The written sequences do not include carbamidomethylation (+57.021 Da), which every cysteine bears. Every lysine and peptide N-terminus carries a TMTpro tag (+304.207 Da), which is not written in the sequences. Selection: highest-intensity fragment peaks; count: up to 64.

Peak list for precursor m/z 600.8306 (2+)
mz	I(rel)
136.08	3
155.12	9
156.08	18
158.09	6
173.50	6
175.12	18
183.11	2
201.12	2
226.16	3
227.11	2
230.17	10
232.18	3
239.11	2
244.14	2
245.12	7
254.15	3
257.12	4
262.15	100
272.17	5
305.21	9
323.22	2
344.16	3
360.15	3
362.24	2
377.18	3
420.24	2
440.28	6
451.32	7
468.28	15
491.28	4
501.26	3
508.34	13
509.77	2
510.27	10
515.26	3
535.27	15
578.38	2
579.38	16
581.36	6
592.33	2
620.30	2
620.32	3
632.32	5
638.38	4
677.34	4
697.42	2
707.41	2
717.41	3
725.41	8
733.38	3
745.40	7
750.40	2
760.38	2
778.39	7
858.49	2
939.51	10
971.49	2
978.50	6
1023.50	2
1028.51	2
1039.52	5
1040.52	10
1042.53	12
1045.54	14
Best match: YLGSVDSR (prob. 99%)
PTMs: only the fixed ones
Theoretical neutral mass: 1199.6471 Da
Matched intensity: 46%
Bonds covered: 7 of 7
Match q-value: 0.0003
From protein: Phosphofurin acidic cluster sorting protein 1 (Pacs1, O88588)
Residues: 670-677
Taxon: Rattus norvegicus
Neutral mass: 1199.647 Da
Labelled peaks:
imm Y: 136.08
y1-NH3: 158.09
y1: 175.12
y2-H2O: 244.14
y2-NH3: 245.12
y2: 262.15
intact tag: 305.21
y3-NH3: 360.15
y3: 377.18
a1: 440.28
b1: 468.28
b2: 581.36
y6: 620.30
b3: 638.38
a4: 697.42
b4-H2O: 707.41
b4: 725.41
y7: 733.38
b6: 939.51

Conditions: Organism of origin: Rattus norvegicus. Sample details: material: whole brain. Peptides were produced with trypsin as the protease. The instrument in this experiment was Orbitrap Fusion; ions were fragmented by HCD.